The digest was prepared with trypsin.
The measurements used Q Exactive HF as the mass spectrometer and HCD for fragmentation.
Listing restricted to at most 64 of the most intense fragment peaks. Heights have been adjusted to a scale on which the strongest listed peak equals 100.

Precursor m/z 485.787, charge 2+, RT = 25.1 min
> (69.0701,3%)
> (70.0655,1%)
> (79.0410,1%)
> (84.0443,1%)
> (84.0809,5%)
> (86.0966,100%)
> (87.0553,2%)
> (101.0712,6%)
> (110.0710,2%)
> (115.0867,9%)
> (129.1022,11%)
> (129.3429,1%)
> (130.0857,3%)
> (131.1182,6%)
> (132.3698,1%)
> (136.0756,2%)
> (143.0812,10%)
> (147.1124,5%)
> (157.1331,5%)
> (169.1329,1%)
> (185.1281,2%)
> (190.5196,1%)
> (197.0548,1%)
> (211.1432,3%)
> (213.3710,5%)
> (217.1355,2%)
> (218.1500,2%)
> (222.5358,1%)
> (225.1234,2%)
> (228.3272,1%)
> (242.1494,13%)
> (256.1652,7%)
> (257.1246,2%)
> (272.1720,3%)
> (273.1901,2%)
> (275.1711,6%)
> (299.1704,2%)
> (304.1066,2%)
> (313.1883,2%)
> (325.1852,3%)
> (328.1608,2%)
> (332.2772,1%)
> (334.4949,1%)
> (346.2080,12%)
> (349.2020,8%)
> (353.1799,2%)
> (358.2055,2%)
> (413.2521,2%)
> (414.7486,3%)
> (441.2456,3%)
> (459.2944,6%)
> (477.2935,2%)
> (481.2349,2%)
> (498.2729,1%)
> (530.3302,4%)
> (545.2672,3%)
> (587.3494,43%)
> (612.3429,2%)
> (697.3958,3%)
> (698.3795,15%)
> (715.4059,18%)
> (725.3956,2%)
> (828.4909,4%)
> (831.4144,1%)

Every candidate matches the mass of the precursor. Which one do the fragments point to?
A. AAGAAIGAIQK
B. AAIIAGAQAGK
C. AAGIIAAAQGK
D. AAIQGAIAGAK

Best fit: D

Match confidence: almost certain
Fragment matches: 147.1124: y1, 218.1500: y2, 275.1711: y3, 346.2080: y4, 459.2944: y5, 530.3302: y6, 587.3494: y7, 715.4059: y8, 358.2055: y8 2+, 828.4909: y9, 414.7486: y9 2+, 143.0812: b2, 256.1652: b3, 441.2456: b5, 129.1022: y1-H2O, 130.0857: y1-NH3, 698.3795: y8-NH3, 115.0867: a2, 413.2521: a5, 157.1331: int AI-CO, 185.1281: int AI, 242.1494: int IQ, 257.1246: int QGA, 299.1704: int IQG, 313.1883: int AIQ, 84.0443: immonium Q-NH3, 84.0809: immonium K-NH3, 86.0966: immonium L/I, 101.0712: immonium Q